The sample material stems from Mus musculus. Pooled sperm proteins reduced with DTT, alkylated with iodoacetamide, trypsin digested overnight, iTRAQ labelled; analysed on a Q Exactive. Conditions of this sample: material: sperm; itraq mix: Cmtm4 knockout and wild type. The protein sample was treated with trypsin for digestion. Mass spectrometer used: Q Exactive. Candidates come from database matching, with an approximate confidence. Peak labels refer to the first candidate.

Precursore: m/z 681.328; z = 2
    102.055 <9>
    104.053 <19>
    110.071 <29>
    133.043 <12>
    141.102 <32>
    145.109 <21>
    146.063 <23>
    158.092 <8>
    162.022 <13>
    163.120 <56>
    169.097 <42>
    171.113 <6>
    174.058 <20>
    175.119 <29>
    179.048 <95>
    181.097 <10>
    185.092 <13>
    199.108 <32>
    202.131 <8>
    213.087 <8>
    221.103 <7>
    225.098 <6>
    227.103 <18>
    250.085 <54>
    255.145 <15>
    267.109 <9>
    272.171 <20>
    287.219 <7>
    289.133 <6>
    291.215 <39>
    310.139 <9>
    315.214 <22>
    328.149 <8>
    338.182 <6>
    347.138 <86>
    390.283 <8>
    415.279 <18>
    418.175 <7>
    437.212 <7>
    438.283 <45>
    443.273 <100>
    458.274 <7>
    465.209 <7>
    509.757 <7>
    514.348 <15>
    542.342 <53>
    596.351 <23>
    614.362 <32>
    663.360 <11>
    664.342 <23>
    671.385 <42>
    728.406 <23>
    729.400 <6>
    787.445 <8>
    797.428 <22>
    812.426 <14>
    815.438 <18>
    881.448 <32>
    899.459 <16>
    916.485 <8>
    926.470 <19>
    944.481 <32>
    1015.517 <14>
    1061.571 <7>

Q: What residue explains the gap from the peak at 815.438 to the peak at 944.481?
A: The spacing of 129.043 matches glutamate (E), whose residue mass is 129.043.

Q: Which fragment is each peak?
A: 179.048 = y1 +C[Carbamidomethyl], 250.085 = y2 +A, 347.138 = y3 +P, 418.175 = y4 +A, 202.131 = b1 +[iTRAQ4plex]-G, 315.214 = b2 +L, 443.273 = b3 +Q, 542.342 = b4 +V, 671.385 = b5 +E, 728.406 = b6 +G, 815.438 = b7 +S, 944.481 = b8 +E, 1015.517 = b9 +A, 797.428 = b7-18, 926.470 = b8-18, 287.219 = a2, 415.279 = a3, 514.348 = a4, 787.445 = a7, 916.485 = a8, 141.102 = internal AP-28, 169.097 = internal AP, 102.055 = imm(E), 133.043 = imm(C(cam)), 145.109 = whole tag

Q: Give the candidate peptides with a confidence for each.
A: [iTRAQ4plex]-GLQVEGSEAPAC[Carbamidomethyl] (prob. 99%)